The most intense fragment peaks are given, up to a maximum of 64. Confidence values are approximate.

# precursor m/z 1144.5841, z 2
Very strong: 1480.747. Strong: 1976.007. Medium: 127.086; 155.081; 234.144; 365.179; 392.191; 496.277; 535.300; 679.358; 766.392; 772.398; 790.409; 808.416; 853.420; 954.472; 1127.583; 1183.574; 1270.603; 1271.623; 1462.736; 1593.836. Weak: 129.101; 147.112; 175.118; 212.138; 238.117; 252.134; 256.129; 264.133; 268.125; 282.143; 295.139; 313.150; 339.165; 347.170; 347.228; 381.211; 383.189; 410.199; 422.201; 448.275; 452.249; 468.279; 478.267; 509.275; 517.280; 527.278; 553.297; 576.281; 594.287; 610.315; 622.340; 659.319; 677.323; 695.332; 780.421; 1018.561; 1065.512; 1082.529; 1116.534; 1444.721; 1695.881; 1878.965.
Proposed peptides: {"GPTGPPSTLPLSTQTSSGSSTLSK": 0.99}
Mods: none
Formula: C96H162N26O38
Calculated mass: 2287.1543 Da
Cleavages seen: 20 of 23
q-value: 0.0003
Residues the ladder does not order: G1-P2, P6-S7, P10-L11
Peak labels:
- 127.086: a2
- 129.101: y1-H2O
- 147.112: y1
- 155.081: b2
- 234.144: y2
- 238.117: b3-H2O
- 252.134: int(GPP)
- 256.129: b3
- 264.133: int(PPS-H2O)
- 282.143: int(PPS)
- 295.139: b4-H2O
- 313.150: b4
- 339.165: int(GPPS)
- 347.228: y3
- 383.189: int(PPST)
- 392.191: b5-H2O
- 410.199: b5
- 448.275: y4
- 496.277: int(PPSTL)
- 527.278: int(PLSTQ)
- 535.300: y5
- 576.281: b7-H2O
- 594.287: b7
- 622.340: y6
- 677.323: b8-H2O
- 679.358: y7
- 695.332: b8
- 766.392: y8
- 780.421: a9
- 790.409: b9-H2O
- 808.416: b9
- 853.420: y9
- 954.472: y10
- 1018.561: b11
- 1065.512: y11-NH3
- 1082.529: y11
- 1183.574: y12
- 1270.603: y13
- 1462.736: y15-H2O
- 1480.747: y15
- 1593.836: y16
- 1878.965: y19
- 1976.007: y20

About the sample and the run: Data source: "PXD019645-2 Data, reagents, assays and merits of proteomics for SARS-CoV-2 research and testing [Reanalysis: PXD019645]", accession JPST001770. Protease: trypsin. Acquisition instrument: Orbitrap Fusion Lumos.